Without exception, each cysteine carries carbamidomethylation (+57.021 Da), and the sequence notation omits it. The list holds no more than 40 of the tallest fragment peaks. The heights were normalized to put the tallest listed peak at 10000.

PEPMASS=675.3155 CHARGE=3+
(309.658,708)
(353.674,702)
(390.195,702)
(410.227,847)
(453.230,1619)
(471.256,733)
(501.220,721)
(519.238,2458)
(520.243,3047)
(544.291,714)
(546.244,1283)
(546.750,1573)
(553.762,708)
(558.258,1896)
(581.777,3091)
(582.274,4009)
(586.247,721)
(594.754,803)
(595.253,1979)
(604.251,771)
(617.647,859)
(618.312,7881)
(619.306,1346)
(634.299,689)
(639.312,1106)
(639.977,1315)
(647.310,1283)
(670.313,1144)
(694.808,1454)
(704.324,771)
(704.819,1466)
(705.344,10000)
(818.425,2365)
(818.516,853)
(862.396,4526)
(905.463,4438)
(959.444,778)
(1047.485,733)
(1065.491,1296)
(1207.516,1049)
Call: IRNSFEDPCSLSVENEK
Confidence: 0.99
Formula: C84H134N24O32S | Share of listed intensity explained: 66% | Backbone bonds with an ion: 8 of 16 | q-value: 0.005 | Protein: Mucin-5AC (MUC5AC, P98088) | Residues: 609-625 | Observed mass: 2022.925 Da
Interpreted peaks:
m/z 705.34: y6
m/z 618.31: y5
m/z 862.40: b7
m/z 905.46: y8
m/z 582.27: y10++ isotope
m/z 581.78: y10++
m/z 519.24: y4
m/z 818.43: y7
m/z 595.25: b10-NH3++
m/z 453.23: y8++
m/z 694.81: b12-H2O++
m/z 1065.49: y9
m/z 594.75: b10-H2O++
m/z 959.44: b8
m/z 1047.49: y9-H2O
m/z 309.66: y5++
m/z 390.20: y3

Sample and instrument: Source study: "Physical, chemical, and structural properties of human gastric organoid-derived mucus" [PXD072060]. Species listed for the study: Homo sapiens and Sus scrofa domesticus. Digested with trypsin. The spectra were recorded on Bruker Daltonics timsTOF series.